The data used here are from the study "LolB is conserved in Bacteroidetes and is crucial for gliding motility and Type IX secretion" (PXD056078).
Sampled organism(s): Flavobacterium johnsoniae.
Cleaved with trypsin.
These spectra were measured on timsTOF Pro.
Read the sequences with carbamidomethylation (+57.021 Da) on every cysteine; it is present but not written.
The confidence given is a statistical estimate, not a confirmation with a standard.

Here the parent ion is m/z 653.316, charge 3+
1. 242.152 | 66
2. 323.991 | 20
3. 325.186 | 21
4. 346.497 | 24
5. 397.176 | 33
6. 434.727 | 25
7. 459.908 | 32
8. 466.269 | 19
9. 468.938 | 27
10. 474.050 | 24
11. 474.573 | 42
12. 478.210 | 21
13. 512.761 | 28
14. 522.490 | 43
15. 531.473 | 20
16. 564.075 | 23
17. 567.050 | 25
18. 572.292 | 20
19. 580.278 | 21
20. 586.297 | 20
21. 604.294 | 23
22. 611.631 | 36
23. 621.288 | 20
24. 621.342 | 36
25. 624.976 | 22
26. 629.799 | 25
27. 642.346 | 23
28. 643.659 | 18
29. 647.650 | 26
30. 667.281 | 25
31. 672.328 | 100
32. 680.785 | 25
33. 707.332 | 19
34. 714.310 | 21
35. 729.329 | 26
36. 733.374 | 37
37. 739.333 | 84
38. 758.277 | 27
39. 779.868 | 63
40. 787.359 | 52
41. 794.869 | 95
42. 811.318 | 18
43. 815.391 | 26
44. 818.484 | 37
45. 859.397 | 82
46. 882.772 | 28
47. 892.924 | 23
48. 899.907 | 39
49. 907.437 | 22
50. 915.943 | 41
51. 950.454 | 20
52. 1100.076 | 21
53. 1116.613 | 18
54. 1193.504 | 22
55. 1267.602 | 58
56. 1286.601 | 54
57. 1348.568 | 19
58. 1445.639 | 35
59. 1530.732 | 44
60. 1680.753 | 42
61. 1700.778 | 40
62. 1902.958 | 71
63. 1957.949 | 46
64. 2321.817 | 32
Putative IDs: unknown
Measured neutral mass: 1956.926 Da